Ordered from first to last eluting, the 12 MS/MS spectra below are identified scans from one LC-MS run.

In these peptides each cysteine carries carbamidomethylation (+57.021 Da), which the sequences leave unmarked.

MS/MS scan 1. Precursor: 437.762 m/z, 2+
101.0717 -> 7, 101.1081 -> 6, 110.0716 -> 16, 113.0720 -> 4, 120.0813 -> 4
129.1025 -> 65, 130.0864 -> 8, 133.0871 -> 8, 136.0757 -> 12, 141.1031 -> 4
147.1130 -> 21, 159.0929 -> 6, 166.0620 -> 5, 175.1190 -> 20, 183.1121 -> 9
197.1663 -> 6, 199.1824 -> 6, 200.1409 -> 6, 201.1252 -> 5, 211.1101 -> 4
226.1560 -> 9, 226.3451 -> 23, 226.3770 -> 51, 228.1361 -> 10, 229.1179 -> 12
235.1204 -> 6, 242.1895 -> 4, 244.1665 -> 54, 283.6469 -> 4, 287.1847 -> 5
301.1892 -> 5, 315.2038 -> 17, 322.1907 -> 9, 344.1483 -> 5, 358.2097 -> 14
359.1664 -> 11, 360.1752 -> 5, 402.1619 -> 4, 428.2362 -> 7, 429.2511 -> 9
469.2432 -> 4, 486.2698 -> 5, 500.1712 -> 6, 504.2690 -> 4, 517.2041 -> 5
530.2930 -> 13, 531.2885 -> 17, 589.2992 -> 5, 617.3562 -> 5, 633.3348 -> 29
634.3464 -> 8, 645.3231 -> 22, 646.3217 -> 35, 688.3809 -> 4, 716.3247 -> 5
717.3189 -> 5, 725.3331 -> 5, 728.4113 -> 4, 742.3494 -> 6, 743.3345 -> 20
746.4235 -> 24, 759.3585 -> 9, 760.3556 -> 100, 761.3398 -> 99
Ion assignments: 147.1130: y1 +K; 301.1892: y3 +PG; 358.2097: y4 +G; 486.2698: y5 +Q; 633.3348: y6 +F; 746.4235: y7 +L; 242.1895: b2 +KL; 728.4113: b7; 129.1025: y1-H2O; 130.0864: y1-NH3; 469.2432: y5-NH3; 235.1204: y5-NH3 2+; 101.1081: a1; 429.2511: prec-NH3 2+; 101.0717: immonium Q; 120.0813: immonium F
Proposed peptide: KLFQGPGK
Probability: 98%
Cleavages seen: 6 of 7
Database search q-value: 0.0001

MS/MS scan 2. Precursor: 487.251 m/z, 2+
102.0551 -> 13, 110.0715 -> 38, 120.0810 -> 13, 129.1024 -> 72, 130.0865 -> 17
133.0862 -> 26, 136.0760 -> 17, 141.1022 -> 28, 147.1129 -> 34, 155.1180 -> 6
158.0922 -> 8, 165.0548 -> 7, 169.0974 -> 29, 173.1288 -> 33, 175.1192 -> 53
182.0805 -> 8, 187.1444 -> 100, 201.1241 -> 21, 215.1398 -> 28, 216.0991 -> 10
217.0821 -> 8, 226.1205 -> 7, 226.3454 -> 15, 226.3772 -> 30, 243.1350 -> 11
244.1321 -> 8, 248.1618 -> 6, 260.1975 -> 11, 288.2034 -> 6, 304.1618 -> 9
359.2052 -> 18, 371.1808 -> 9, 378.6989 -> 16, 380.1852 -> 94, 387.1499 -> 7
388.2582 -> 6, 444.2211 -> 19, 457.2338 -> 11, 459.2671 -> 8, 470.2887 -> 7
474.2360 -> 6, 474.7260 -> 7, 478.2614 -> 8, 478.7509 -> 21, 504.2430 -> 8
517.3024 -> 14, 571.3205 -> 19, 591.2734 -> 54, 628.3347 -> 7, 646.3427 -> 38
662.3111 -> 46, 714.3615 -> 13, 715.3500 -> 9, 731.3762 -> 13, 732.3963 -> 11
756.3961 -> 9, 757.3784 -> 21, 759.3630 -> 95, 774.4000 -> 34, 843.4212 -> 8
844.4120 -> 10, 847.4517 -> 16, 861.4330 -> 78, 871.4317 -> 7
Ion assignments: 175.1192: y1 +R; 304.1618: y2 +E; 504.2430: y4 +AE; 591.2734: y5 +S; 662.3111: y6 +A; 759.3630: y7 +P; 380.1852: y7 2+; 215.1398: b2 +TL; 158.0922: y1-NH3; 371.1808: y7-H2O 2+; 187.1444: a2; 102.0551: immonium E
Proposed peptide: TLPASAEER
Probability: 99%
Cleavages seen: 6 of 8
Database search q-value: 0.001

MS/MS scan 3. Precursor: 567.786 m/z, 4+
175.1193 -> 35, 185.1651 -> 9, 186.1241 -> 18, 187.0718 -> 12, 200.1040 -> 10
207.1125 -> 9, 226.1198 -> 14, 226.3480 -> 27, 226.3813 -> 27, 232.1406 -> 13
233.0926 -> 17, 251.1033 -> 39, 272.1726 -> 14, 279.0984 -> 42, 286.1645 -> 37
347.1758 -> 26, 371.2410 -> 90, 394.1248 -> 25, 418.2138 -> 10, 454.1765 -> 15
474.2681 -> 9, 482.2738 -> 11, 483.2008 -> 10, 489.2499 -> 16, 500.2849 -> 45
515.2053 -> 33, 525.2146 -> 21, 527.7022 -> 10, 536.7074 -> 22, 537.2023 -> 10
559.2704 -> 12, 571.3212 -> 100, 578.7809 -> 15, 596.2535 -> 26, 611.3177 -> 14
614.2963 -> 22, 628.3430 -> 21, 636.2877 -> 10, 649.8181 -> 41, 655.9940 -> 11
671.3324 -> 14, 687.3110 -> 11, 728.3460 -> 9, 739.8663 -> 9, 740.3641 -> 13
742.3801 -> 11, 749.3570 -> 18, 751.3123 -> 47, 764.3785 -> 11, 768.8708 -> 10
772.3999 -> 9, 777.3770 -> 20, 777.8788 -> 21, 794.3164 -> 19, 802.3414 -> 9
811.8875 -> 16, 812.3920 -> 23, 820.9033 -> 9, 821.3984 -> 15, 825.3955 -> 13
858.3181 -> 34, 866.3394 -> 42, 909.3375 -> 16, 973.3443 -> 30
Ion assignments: 175.1193: y1 +R; 371.2410: y3 +PV; 186.1241: y3 2+; 500.2849: y4 +E; 628.3430: y5 +Q; 772.3999: y7 +GS; 614.2963: b6; 825.3955: b8 +PN; 578.7809: b11 2+ +PPH; 649.8181: b13 2+ +AA; 777.3770: b16 2+ +PTG; 820.9033: b17 2+ +S; 482.2738: y4-H2O; 611.3177: y5-NH3; 347.1758: b7-H2O 2+; 739.8663: b15-H2O 2+; 740.3641: b15-NH3 2+; 768.8708: b16-NH3 2+; 811.8875: b17-H2O 2+; 812.3920: b17-NH3 2+; 777.8788: b16 2+ iso1; 821.3984: b17 2+ iso1
Proposed peptide: GSESPRPNPPHAAPTGSQEPVR
Probability: 90%
Cleavages seen: 10 of 21
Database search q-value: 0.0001
Another precursor seems to contribute: YDDM[+15.9949]AACM[+15.9949]K, 2+, precursor 568.71. Ions: 279.0984: b2; 394.1248: b3; 525.2146: y4; 596.2535: y5; 858.3181: y7; 973.3443: y8

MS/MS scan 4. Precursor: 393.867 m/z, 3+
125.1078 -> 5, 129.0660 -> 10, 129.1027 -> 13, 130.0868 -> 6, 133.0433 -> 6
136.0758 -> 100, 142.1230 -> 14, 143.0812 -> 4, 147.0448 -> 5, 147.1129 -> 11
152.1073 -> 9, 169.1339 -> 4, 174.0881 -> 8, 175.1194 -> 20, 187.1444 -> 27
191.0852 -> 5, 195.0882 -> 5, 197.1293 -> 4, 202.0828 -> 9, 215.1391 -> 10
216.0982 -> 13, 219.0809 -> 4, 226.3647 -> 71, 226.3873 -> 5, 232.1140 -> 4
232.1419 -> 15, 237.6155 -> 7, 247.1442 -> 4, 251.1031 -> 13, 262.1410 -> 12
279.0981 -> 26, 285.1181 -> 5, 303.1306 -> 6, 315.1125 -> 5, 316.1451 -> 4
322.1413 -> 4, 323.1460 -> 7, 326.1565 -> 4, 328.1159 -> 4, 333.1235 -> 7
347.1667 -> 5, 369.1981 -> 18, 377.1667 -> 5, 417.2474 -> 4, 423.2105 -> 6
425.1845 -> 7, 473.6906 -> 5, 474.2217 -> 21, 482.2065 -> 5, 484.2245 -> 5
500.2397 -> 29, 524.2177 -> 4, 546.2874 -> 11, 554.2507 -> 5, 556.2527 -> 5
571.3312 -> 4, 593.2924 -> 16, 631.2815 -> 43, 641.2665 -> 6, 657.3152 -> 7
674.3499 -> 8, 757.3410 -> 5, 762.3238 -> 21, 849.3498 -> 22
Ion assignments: 147.1129: y1 +K; 262.1410: y2 +D; 377.1667: y3 +D; 474.2217: y4 +P; 237.6155: y4 2+; 593.2924: b5; 129.1027: y1-H2O; 130.0868: y1-NH3; 328.1159: internal PDD; 136.0758: immonium Y
Proposed peptide: KTEAYLPDDK
Probability: 95%
Cleavages seen: 5 of 9
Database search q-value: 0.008
Another precursor seems to contribute: GHQFSCVCLHGDR, 4+, precursor 393.93. Ions: 175.1194: y1; 195.0882: b2; 323.1460: b3; 347.1667: y3; 484.2245: y4; 757.3410: y6

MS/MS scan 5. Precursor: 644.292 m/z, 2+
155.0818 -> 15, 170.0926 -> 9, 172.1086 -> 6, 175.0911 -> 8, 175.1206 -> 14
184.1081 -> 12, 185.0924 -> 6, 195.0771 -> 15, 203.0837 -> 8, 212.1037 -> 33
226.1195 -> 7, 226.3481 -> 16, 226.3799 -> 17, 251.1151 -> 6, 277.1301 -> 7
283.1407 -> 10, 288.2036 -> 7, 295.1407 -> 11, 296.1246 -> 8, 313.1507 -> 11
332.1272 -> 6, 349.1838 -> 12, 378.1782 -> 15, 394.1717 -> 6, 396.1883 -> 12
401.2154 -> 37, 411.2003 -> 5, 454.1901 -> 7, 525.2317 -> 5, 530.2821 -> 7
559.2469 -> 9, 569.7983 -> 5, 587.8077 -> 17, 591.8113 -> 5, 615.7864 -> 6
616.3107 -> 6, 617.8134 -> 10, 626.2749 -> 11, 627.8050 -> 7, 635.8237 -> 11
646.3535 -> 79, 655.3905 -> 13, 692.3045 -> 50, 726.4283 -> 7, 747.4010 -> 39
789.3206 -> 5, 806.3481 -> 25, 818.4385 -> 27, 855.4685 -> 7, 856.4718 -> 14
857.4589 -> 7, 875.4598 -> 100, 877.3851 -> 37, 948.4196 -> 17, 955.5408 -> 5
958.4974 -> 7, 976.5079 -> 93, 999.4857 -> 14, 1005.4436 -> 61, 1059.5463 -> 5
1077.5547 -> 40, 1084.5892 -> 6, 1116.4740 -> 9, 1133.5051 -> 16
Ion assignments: 175.1206: y1 +R; 349.1838: y3 +SS; 692.3045: y6 +PMD; 806.3481: y7 +N; 877.3851: y8 +A; 948.4196: y9 +A; 1005.4436: y10 +G; 1133.5051: y11 +Q; 615.7864: y12 2+ +P; 155.0818: b2 +GP; 283.1407: b3 +Q; 411.2003: b5 +GA; 789.3206: y7-NH3; 1116.4740: y11-NH3; 394.1717: b5-NH3
Proposed peptide: GPQGAANPMDSSR
Probability: 99%
Cleavages seen: 9 of 12
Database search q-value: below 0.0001

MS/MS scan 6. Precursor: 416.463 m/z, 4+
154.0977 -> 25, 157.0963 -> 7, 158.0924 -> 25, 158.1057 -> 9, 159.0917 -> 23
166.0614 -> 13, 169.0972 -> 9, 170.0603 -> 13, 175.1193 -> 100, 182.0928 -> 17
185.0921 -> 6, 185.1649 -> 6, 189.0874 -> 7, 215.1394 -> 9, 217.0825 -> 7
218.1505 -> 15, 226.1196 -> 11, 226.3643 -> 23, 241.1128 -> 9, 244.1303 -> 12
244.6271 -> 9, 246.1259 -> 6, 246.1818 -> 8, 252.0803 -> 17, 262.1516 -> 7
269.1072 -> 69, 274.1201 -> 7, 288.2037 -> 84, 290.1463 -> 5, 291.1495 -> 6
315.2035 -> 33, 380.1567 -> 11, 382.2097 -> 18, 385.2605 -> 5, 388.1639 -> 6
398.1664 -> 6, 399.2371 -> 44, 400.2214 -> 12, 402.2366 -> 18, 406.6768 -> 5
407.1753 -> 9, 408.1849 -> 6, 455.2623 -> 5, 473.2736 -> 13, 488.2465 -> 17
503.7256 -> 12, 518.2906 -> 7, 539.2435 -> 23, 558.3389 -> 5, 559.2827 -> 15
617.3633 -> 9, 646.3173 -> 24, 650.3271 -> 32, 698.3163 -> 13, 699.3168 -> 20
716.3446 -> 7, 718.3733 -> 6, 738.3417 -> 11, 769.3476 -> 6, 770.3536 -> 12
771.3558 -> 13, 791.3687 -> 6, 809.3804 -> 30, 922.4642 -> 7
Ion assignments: 218.1505: y2 +AK; 315.2035: y3 +P; 158.1057: y3 2+; 402.2366: y4 +S; 473.2736: y5 +A; 269.1072: b2 +MH; 503.7256: b9 2+; 539.2435: b10 2+ +A; 455.2623: y5-H2O; 241.1128: a2
Proposed peptide: MHPSLSHSEALASPAK
Probability: 90%
Cleavages seen: 7 of 15
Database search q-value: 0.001

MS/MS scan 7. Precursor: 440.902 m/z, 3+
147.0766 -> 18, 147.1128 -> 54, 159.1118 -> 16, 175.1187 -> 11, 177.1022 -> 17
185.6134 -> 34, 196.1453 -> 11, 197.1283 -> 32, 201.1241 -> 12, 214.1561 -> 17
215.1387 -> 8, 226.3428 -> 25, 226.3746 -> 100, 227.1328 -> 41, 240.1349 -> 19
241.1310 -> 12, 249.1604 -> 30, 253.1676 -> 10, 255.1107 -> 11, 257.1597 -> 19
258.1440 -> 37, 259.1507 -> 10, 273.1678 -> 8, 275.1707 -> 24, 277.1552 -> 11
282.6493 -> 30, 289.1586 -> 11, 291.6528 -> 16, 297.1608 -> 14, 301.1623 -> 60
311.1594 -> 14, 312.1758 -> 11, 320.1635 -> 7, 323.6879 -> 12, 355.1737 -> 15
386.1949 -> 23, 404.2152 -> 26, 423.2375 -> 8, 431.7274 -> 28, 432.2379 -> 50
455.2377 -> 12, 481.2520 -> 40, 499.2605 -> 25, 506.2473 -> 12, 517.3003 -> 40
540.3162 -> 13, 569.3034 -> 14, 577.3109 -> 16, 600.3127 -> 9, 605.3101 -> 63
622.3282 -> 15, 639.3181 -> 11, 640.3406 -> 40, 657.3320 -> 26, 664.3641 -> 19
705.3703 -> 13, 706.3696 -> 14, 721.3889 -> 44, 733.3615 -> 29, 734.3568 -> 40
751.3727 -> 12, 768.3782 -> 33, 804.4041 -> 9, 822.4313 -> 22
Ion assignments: 147.1128: y1 +K; 275.1707: y2 +Q; 404.2152: y3 +E; 517.3003: y4 +I; 259.1507: y4 2+; 664.3641: y5 +F; 721.3889: y6 +G; 822.4313: y7 +T; 301.1623: b3 +RGS; 499.2605: b5 +PT; 600.3127: b6 +T; 657.3320: b7 +G; 804.4041: b8 +F; 257.1597: y2-H2O; 258.1440: y2-NH3; 323.6879: y5-H2O 2+; 481.2520: b5-H2O; 241.1310: b5-H2O 2+; 291.6528: b6-H2O 2+; 639.3181: b7-H2O; 320.1635: b7-H2O 2+; 273.1678: a3
Proposed peptide: RGSPTTGFIEQK
Probability: 99%
Cleavages seen: 8 of 11
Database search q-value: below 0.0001

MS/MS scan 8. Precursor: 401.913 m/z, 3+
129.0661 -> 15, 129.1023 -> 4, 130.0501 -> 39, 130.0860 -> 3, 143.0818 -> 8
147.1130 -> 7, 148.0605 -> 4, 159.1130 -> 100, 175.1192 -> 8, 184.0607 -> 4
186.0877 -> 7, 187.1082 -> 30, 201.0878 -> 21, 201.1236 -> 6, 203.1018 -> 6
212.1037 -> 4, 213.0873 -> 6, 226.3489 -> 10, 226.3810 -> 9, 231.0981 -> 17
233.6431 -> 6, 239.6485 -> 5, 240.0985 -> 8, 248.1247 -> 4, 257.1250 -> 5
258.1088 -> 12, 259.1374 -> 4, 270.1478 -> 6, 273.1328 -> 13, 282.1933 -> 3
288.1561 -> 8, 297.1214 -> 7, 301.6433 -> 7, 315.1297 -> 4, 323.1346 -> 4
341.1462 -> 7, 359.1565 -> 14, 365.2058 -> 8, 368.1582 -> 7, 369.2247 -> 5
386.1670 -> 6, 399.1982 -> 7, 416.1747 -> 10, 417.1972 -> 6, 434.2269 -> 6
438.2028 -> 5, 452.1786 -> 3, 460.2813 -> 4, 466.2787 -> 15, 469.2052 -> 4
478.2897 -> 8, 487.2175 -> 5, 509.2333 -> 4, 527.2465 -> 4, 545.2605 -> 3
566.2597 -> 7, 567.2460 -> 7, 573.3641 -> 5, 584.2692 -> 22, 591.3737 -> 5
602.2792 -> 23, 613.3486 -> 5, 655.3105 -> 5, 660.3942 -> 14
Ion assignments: 175.1192: y1 +R; 369.2247: y3 +PP; 466.2787: y4 +P; 233.6431: y4 2+; 613.3486: y5 +F; 365.2058: b3 +RAH; 478.2897: b4 +L; 239.6485: b4 2+; 591.3737: b5 +L; 460.2813: b4-H2O; 573.3641: b5-H2O
Proposed peptide: RAHLLFPPPR
Probability: 90%
Cleavages seen: 6 of 9
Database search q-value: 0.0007

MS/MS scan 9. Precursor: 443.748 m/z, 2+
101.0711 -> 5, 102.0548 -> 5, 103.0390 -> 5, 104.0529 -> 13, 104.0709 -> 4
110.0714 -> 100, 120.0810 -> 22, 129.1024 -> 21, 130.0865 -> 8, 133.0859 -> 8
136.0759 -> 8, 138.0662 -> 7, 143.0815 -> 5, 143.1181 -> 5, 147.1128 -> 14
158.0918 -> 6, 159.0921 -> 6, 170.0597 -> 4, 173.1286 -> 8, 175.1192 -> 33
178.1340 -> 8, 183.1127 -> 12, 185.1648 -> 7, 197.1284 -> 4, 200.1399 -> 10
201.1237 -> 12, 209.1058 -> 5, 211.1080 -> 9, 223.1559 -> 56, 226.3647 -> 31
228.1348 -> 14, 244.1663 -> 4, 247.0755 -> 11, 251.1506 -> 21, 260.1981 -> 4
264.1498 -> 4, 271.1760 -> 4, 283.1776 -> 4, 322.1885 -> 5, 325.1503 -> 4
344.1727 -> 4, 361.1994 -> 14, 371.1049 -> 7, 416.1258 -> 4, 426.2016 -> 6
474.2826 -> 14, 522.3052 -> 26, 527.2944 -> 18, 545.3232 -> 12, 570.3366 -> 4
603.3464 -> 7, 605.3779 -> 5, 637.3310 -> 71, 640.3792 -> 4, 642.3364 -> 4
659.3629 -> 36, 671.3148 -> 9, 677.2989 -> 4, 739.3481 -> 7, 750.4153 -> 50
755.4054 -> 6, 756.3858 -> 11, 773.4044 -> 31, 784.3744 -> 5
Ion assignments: 175.1192: y1 +R; 361.1994: y2 +W; 474.2826: y3 +I; 545.3232: y4 +A; 659.3629: y5 +N; 773.4044: y6 +N; 228.1348: b2 +LN; 158.0918: y1-NH3; 344.1727: y2-NH3; 642.3364: y5-NH3; 756.3858: y6-NH3; 211.1080: b2-NH3; 325.1503: b3-NH3; 200.1399: a2; 159.0921: immonium W
Proposed peptide: LNNAIWR
Probability: 99%
Cleavages seen: 6 of 6
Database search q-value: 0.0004

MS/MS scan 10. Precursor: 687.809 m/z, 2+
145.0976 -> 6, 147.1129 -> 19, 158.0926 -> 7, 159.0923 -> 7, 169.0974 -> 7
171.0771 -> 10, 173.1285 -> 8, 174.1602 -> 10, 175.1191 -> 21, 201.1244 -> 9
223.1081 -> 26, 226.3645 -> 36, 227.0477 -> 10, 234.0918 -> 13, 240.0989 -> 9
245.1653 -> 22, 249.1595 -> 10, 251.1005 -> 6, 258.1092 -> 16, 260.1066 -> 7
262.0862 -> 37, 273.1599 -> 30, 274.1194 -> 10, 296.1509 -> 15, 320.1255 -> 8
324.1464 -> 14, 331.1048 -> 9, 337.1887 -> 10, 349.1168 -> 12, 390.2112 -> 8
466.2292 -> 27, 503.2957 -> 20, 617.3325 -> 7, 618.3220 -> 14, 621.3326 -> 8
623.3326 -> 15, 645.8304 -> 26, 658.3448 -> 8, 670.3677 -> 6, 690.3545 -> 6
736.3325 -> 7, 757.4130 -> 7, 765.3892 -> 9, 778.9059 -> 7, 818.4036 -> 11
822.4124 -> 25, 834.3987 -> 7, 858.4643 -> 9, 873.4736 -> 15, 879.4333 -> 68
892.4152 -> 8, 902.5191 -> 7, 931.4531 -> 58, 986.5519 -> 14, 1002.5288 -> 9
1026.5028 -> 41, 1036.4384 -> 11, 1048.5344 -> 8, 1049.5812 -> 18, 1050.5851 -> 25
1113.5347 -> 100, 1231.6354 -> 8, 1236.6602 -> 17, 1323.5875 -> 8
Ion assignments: 175.1191: y1 +R; 390.2112: y3 +TN; 503.2957: y4 +L; 618.3220: y5 +D; 765.3892: y6 +F; 822.4124: y7 +G; 879.4333: y8 +G; 1026.5028: y9 +F; 1113.5347: y10 +S; 262.0862: b2 +TC; 349.1168: b3 +S; 158.0926: y1-NH3; 331.1048: b3-H2O; 234.0918: a2; 320.1255: internal GFD
Proposed peptide: TCSFGGFDLTNR
Probability: 99%
Cleavages seen: 9 of 11
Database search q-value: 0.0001

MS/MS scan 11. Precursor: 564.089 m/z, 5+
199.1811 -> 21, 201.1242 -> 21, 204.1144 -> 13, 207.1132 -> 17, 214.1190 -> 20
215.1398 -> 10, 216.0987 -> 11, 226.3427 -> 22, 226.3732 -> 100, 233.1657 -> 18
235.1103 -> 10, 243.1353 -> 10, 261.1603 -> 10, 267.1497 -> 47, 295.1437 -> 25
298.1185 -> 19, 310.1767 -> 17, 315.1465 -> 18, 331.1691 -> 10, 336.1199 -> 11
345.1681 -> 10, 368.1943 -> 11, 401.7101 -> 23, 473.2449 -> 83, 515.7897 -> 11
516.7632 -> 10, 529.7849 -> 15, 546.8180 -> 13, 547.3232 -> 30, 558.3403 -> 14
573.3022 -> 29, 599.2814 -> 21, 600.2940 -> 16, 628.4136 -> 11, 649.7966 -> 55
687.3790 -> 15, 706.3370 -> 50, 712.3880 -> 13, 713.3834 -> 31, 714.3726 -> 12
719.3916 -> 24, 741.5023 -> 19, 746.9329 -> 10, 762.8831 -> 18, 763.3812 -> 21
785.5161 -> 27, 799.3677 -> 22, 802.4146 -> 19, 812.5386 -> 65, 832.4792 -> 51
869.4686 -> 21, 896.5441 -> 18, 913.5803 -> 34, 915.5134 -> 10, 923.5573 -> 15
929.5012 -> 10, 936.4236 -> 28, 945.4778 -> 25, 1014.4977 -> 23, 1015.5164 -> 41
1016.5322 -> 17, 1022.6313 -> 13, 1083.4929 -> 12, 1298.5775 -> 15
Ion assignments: 310.1767: y2 +YK; 799.3677: y6; 936.4236: y7 +H; 1083.4929: y8 +F; 599.2814: y9 2+ +N; 1298.5775: y10 +T; 649.7966: y10 2+; 706.3370: y11 2+ +I; 762.8831: y12 2+ +L; 945.4778: b8; 473.2449: b8 2+; 529.7849: b9 2+ +I; 573.3022: b10 2+ +S; 336.1199: internal GYD; 763.3812: y12 2+ iso1
Proposed peptide: RKPVEGYDISFLITNFHTEQMYK
Probability: 99%
Cleavages seen: 11 of 22
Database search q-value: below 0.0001

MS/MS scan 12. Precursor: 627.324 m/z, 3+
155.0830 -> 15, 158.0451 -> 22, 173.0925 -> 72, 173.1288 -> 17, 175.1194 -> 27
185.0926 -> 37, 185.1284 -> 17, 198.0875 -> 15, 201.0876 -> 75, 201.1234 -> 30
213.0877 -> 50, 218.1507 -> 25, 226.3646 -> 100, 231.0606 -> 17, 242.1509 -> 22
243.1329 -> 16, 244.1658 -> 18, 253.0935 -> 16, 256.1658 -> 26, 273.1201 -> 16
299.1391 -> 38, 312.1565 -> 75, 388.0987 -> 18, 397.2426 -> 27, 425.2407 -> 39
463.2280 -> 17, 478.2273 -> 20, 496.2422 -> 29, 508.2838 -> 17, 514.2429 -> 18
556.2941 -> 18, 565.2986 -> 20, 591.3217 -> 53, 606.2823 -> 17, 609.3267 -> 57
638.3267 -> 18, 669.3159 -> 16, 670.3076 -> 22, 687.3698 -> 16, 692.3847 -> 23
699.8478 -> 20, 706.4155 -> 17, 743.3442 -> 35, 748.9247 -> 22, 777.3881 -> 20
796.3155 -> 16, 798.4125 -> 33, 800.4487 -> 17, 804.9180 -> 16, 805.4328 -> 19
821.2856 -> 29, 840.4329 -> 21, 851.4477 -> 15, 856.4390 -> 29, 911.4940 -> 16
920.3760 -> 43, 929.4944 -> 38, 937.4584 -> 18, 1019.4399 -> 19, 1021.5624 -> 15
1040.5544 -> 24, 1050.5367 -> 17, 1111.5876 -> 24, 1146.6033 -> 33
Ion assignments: 218.1507: y2 +AK; 706.4155: y6; 1146.6033: y10; 699.8478: y12 2+ +HD; 804.9180: y14 2+ +PL; 840.4329: y15 2+ +A; 201.0876: b2 +AE; 201.1234: y2-NH3; 565.2986: y10-NH3 2+; 173.0925: a2
Proposed peptide: AEAPLHDPDLDFLEVAK
Probability: 90%
Cleavages seen: 6 of 16
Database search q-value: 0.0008

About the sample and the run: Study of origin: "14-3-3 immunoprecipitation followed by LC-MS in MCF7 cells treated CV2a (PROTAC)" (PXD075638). The sample analysed here came from Homo sapiens. The study tests whether a molecular glue-based PROTAC (CV2a), linking a 14-3-3/ERα stabilizer to a VHL ligand, stabilizes the 14-3-3/ERα complex in cells. MCF7 cells were treated with vehicle (DMSO) or 10 µM CV2a for 6 or 24 h, and endogenous 14-3-3 was immunoprecipitated and its interactors were profiled by label-free LC-MS/MS. Sample conditions: strain: MCF7; material: cells; extract: pan-14-3-3 immunoprecipitation. The protease here was trypsin. Acquisition details: instrument Orbitrap Exploris 480, fragmentation HCD.